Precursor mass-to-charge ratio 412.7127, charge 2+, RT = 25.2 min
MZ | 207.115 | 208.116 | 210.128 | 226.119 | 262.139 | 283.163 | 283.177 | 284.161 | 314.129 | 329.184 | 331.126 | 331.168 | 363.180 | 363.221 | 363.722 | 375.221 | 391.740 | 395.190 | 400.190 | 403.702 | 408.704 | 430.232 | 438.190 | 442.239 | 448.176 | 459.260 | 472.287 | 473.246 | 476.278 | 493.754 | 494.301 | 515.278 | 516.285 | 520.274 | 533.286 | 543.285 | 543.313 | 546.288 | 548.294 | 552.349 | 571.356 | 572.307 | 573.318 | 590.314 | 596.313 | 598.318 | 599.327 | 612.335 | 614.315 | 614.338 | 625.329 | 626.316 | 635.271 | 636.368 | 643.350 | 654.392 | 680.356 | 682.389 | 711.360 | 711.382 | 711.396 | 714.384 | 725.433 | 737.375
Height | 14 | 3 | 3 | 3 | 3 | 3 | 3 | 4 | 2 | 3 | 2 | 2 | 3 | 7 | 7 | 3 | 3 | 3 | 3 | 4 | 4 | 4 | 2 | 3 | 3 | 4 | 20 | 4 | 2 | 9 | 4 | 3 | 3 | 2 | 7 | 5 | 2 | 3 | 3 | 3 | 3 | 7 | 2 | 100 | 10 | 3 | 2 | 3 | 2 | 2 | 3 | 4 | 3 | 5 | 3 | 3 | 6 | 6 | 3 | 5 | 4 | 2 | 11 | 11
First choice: SFGGTIDK [99%]
Mods: none
Backbone bonds with an ion: 6 of 7
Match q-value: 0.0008
Precursor neutral mass: 823.411 Da
Residues the ladder does not order: D7-K8
Matched peaks: 207.115 (a2+) | 262.139 (y2+) | 375.221 (y3+) | 403.702 (p-H2O++) | 476.278 (y4+) | 515.278 (y5-H2O+) | 533.286 (y5+) | 572.307 (y6-H2O+) | 590.314 (y6+) | 737.375 (y7+)

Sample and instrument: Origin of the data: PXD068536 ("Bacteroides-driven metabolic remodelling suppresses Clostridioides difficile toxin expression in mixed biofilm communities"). Source species: Phocaeicola dorei CL02T00C15. Conditions of this sample: strain: CL02T00C15; medium: SAB+ broth. The proteins had been digested by trypsin. Instrument: timsTOF Pro.